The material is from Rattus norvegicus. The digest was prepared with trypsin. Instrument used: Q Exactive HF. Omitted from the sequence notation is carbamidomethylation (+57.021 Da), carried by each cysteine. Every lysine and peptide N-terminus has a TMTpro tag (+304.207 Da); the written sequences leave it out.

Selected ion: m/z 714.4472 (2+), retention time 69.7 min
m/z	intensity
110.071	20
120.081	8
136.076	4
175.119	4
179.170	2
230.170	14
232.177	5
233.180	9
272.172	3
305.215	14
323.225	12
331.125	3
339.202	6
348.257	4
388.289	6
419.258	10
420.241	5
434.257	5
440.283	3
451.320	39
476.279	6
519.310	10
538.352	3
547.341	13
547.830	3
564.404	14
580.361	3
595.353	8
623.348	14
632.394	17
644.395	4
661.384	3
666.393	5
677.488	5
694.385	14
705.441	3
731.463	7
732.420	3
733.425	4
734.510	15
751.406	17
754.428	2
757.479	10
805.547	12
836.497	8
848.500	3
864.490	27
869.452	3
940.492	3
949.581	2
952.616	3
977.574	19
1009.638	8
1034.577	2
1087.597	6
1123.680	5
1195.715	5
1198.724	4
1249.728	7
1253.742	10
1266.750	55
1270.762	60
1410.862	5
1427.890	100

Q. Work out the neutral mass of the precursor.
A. 1426.880 Da, found by subtracting 1.00728 from the m/z and multiplying the difference by 2.

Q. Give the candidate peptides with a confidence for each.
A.
#1 NGFAGLIK | almost certain

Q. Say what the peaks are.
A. y1 451.320, y2 564.404, y3 677.488, y4 734.510, y5 805.547, y6 952.616, y7 1009.638, b1 419.258, b2 476.279, b3 623.348, b4 694.385, b5 751.406, b6 864.490, b7 977.574, a3 595.353, a4 666.393, a6 836.497, a7 949.581, parent-H2O++ 705.441, parent 1427.890, imm F 120.081, intact tag 305.215

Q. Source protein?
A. Leucine-rich repeat transmembrane neuronal protein 2 (Lrrtm2, D4A7P2), residues 199 to 206.

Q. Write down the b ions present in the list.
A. b1, b2, b3, b4, b5, b6 and b7.